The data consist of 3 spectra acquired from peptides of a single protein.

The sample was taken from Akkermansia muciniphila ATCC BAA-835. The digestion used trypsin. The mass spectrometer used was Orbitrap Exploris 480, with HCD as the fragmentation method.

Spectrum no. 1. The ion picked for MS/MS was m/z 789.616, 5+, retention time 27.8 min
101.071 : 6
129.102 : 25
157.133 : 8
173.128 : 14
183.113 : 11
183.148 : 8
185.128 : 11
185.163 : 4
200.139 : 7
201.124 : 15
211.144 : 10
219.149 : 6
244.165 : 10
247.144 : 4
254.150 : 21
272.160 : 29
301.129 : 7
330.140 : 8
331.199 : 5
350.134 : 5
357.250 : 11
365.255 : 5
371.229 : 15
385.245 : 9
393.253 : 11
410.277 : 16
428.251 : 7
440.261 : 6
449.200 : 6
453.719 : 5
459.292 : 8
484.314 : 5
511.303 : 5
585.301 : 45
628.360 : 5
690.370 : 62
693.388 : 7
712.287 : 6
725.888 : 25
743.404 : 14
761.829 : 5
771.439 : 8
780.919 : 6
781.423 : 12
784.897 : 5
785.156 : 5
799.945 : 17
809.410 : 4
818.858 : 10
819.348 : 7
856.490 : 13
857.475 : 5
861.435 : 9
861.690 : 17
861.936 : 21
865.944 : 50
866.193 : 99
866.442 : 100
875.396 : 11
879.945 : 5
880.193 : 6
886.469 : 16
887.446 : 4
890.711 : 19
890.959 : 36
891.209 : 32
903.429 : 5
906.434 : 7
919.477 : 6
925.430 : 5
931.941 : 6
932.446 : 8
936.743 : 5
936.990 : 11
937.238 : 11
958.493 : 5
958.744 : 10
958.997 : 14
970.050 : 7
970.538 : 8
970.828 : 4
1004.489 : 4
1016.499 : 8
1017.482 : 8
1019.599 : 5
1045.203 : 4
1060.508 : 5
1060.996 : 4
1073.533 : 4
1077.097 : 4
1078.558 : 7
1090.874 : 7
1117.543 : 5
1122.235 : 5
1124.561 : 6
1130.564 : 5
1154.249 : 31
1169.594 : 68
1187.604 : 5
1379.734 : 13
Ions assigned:
imm. Q 101.071
y1-H2O 129.102
a2 173.128
b2-H2O 183.113
b2 201.124
y2 244.165
b3-H2O 254.150
b3 272.160
y3 331.199
a4 357.250
b4 385.245
y7^2 393.253
y4 459.292
b5 484.314
y12^2 628.360
y14^2 743.404
y15^2 799.945
y16^2 856.490
y24^3 886.469
y18^2 970.050
y28^3 1045.203
b19^2 1060.508
y20^2 1077.097
y31^3 1154.249
Proposed sequence: ISAIVPMVSHHDHTEHDVNIIITEQGVADLRGKSPK
P(correct): 99%
Could also be: none found
Likely interfering peptide: KAPLPADDLFAPAPR (2+), giving b2 200.139, b4 410.277, y4 440.261, b7 693.388, y11 1169.594, y13 1379.734

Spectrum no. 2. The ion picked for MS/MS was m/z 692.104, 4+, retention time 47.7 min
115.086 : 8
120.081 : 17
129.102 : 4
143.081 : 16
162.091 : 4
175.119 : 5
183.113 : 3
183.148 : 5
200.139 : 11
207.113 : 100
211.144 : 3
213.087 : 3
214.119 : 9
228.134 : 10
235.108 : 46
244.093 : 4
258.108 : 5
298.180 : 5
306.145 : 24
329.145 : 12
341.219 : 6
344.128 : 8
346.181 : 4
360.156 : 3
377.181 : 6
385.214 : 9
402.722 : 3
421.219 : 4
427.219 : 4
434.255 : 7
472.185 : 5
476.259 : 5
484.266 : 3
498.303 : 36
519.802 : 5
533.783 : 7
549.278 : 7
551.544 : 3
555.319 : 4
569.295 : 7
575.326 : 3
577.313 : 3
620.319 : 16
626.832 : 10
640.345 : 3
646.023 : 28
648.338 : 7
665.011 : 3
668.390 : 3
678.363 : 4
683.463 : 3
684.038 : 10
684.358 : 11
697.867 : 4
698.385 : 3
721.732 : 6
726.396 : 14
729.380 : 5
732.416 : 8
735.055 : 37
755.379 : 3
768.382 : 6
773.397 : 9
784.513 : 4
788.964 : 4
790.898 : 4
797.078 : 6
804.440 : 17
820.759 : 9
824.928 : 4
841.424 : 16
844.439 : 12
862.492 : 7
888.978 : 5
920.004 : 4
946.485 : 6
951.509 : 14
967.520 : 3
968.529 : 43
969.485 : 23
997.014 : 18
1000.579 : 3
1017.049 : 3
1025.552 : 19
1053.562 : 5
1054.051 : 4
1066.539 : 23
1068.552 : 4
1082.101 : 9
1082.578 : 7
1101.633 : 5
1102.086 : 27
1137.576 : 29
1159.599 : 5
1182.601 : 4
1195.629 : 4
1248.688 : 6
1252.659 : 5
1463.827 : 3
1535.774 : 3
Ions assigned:
AA-CO internal 115.086
imm. F 120.081
AA internal 143.081
y1 175.119
PL-CO internal 183.148
a2 207.113
PL internal 211.144
DP internal 213.087
NV internal 214.119
b2 235.108
AAD internal 258.108
b3 306.145
AAAD internal 329.145
y6^2 346.181
b4 377.181
y7^2 402.722
DPLT internal 427.219
y3 434.255
y8^2 476.259
y4 549.278
y10^2 569.295
y5 620.319
y18^3 665.011
y20^3 735.055
b8-H2O 755.379
y14^2 768.382
y22^3 797.078
y7 804.440
y23^3 820.759
y15^2 824.928
b17-H2O^2 841.424
y24^3 844.439
y16^2 888.978
y17^2 946.485
y8 951.509
y18^2 997.014
y19^2 1053.562
y9 1066.539
y20^2 1102.086
y10 1137.576
y21^2 1159.599
y14 1535.774
Proposed sequence: SFAAADPLTDKIGQNVADFLAADMKR
P(correct): 99%
Could also be: none found
Likely interfering peptide: RLDIPMDQVNLLNPDFLSKFTSETGKILPR (5+), giving b4 498.303, b6 726.396, b8 969.485, y9 1000.579, b9 1068.552, y10 1101.633, b10 1182.601, y11 1248.688, y13 1463.827

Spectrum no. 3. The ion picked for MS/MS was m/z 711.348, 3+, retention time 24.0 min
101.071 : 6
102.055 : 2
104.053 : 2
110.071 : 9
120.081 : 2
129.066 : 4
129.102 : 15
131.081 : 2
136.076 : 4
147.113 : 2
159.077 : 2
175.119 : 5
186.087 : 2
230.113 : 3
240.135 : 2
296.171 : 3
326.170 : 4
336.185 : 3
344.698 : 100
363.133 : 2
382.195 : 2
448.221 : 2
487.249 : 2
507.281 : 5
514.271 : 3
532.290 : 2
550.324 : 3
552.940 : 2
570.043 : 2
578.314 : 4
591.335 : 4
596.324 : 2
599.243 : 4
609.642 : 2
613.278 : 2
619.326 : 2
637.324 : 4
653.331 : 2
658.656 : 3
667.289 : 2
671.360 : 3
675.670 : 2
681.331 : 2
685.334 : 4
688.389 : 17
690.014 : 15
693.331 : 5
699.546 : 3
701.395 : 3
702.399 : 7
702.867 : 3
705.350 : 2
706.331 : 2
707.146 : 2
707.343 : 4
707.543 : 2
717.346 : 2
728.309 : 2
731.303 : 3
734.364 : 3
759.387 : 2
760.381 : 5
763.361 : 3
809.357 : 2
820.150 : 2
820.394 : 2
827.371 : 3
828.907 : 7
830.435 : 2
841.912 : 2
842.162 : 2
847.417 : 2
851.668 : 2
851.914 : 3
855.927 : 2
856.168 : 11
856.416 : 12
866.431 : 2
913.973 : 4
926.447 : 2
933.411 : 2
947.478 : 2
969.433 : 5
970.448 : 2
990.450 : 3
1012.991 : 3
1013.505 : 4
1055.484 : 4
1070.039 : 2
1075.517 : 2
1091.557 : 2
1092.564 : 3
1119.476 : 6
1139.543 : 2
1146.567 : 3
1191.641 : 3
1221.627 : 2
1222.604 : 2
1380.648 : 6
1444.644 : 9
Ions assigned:
imm. E 102.055
imm. M 104.053
imm. H 110.071
a2 131.081
imm. Y 136.076
b2 159.077
y1 175.119
y4^2 296.171
PLD internal 326.170
y5-NH3^2 336.185
y5^2 344.698
b4 363.133
y8^2 507.281
y4 591.335
y15^3 609.642
b6 613.278
y10^2 653.331
y16^3 658.656
y5-NH3 671.360
y5 688.389
precursor-CH4SO^3 690.014
y11^2 702.867
precursor-H2O^3 705.350
b7 728.309
y12^2 760.381
b8-H2O 809.357
y13-NH3^2 820.394
b8 827.371
y13^2 828.907
y15^2 913.973
b17-H2O^2 970.448
b10-CH4SO 1055.484
b10 1119.476
b13-CH4SO 1380.648
b13 1444.644
Proposed sequence: SAM[Oxidation]GLHDVYEPLDPPYRR
P(correct): 99%
Could also be: none found

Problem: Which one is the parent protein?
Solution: Succinate CoA transferase (Amuc_0206, B2UMA1).

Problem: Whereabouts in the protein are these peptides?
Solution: SAMGLHDVYEPLDPPYRR (166-183), SFAAADPLTDKIGQNVADFLAADMKR (220-245), ISAIVPMVSHHDHTEHDVNIIITEQGVADLRGKSPK (402-437).

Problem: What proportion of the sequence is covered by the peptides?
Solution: Out of 498 residues, 80; that is 16%.